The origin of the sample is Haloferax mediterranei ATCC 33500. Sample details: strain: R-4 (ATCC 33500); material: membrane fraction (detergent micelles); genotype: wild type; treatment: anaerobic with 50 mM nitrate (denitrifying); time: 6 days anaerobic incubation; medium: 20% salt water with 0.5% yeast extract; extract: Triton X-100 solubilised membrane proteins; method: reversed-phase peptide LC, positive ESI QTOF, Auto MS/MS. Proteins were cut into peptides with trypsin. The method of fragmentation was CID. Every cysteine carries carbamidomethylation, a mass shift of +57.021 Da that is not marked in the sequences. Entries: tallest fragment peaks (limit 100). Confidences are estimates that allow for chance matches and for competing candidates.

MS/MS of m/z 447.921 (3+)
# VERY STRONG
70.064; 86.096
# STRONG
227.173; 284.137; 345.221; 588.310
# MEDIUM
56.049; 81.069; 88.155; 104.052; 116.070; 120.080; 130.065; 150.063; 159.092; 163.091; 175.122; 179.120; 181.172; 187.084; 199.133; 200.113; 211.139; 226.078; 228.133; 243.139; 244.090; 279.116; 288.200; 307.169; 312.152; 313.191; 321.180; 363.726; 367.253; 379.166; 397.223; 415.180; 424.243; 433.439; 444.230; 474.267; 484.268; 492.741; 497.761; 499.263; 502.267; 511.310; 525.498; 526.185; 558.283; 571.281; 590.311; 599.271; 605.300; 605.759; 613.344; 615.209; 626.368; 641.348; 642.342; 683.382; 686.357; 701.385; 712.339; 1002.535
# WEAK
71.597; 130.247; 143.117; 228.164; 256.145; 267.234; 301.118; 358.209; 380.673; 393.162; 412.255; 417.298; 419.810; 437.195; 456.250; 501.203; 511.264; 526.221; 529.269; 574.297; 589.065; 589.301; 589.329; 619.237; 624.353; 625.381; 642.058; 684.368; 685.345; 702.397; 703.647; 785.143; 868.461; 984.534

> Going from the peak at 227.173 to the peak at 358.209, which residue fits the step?
The residue matching the gap of 131.036 is methionine (M), residue mass 131.040.

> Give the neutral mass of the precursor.
1340.741 Da, found by subtracting 1.00728 from the m/z and multiplying the difference by 3.

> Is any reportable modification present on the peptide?
Negative.

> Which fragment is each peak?
175.122 = y(1) +R | 288.200 = y(2) +I | 345.221 = y(3) +G | 474.267 = y(4) +E | 588.310 = y(5) +N | 701.385 = y(6) +L | 444.230 = y(7)(2+) +W | 984.534 = y(8) +P | 558.283 = y(9)(2+) +M | 227.173 = b(2) +IL | 358.209 = b(3) +M | 641.348 = b(5) +PW | 868.461 = b(7) +LN | 456.250 = y(4)-H2O | 571.281 = y(5)-NH3 | 683.382 = y(6)-H2O | 684.368 = y(6)-NH3 | 613.344 = a(5) | 228.133 = internal LN | 244.090 = internal NE | 284.137 = internal PW | 397.223 = internal PWL | 415.180 = internal MPW | 511.264 = internal PWLN | 70.064 = imm P | 86.096 = imm L/I | 104.052 = imm M | 159.092 = imm W

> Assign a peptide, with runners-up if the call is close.
ILMPWLNEGIR
Chance of being right: 90%